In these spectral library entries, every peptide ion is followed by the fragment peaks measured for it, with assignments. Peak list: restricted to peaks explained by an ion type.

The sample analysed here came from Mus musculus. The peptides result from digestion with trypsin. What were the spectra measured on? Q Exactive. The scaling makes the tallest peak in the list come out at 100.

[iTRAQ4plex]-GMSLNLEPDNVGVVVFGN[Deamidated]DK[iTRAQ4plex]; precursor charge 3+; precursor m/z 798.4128
120.081 16 = Imm-F
145.109 11 = tag ion
171.149 8 = int. VV-CO
199.144 4 = int. VV
213.087 13 = int. PD
214.118 4 = int. NV
256.165 7 = int. VGV
291.214 76 = y1
327.130 33 = int. PDN
333.171 6 = b2
402.192 9 = b3-H2O
406.241 71 = y2
420.204 14 = b3
426.198 11 = int. PDNV
483.219 9 = int. PDNVG
505.291 7 = a4
515.275 11 = b4-H2O
521.269 19 = y3
533.287 16 = b4
578.290 32 = y4
619.337 4 = a5
647.330 71 = b5
725.359 36 = y5
732.420 8 = a6
760.415 43 = b6
824.428 21 = y6
861.466 8 = a7
871.455 5 = b7-H2O
872.433 7 = b7-NH3
889.457 100 = b7
923.498 11 = y7
1079.588 9 = y9
1101.537 7 = b9
1215.577 10 = b10
1371.671 8 = b12
Confidence in the match: 0.99

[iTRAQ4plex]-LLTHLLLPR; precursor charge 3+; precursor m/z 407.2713
110.071 97 = Imm-H
145.108 52 = tag ion
158.092 9 = y1-NH3
175.119 69 = y1
199.181 22 = int. LL-CO
227.175 14 = int. LL
230.198 9 = a1
254.161 5 = y2-H2O
255.145 56 = y2-NH3
258.192 21 = b1
272.171 100 = y2
305.196 10 = b4 2+
368.229 7 = y3-NH3
371.277 21 = b2
385.256 27 = y3
454.315 44 = b3-H2O
472.325 26 = b3
498.340 65 = y4
609.383 10 = b4
611.424 32 = y5
Confidence in the match: 0.99

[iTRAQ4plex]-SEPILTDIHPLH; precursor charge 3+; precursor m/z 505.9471
110.071 72 = Imm-H
145.109 31 = tag ion
156.077 94 = y1
183.149 18 = int. PI-CO
211.144 7 = int. PI
232.141 13 = b1
235.119 14 = int. HP
251.150 16 = y2-H2O
252.140 15 = y4 2+
269.161 20 = y2
333.189 5 = a2
348.203 13 = y3-H2O
361.184 68 = b2
366.175 8 = int. DIH
366.213 81 = y3
458.237 80 = b3
467.225 14 = int. TDIH
485.262 21 = y4-H2O
503.270 6 = y4
540.303 7 = int. PILTD
543.326 32 = a4
571.321 100 = b4
616.358 9 = y5
656.410 5 = a5
684.406 17 = b5
731.383 10 = y6
832.432 15 = y7
882.472 7 = b7-H2O
900.479 24 = b7
945.516 6 = y8
Confidence in the match: 0.99

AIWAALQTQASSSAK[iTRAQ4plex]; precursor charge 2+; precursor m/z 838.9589
101.071 6 = Imm-Q
145.108 25 = tag ion
157.134 21 = a2
159.092 100 = Imm-W
185.128 13 = b2
230.114 9 = int. QT
230.129 10 = int. WA-CO
242.150 11 = int. LQ
256.165 8 = int. AAL
258.123 36 = int. WA
291.215 55 = y1
329.160 40 = int. WAA
362.252 28 = y2
371.207 35 = b3
414.250 8 = a4
431.275 6 = y3-H2O
442.244 32 = b4
449.284 26 = y3
485.288 9 = a5
513.281 15 = b5
536.316 24 = y4
623.349 35 = y5
694.386 33 = y6
805.418 12 = y7-NH3
822.441 12 = y7
905.484 7 = y8-H2O
923.491 30 = y8
1033.545 5 = y9-H2O
1034.524 15 = y9-NH3
1051.553 17 = y9
1164.640 12 = y10
1235.675 8 = y11
Confidence in the match: 0.99

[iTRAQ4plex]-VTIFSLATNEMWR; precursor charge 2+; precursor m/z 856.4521
120.081 41 = Imm-F
145.108 100 = tag ion
158.092 22 = y1-NH3
159.091 31 = Imm-W
175.119 92 = y1
216.183 36 = a1
244.178 59 = b1
327.215 30 = b2-H2O
344.171 23 = y2-NH3
345.225 75 = b2
430.314 23 = a3
440.299 15 = b3-H2O
458.311 41 = b3
492.239 25 = y3
674.397 31 = b5-H2O
836.371 18 = y6
907.408 41 = y7
1020.496 24 = y8
1107.526 71 = y9
1254.591 83 = y10
1367.685 18 = y11
1468.730 41 = y12
Confidence in the match: 0.99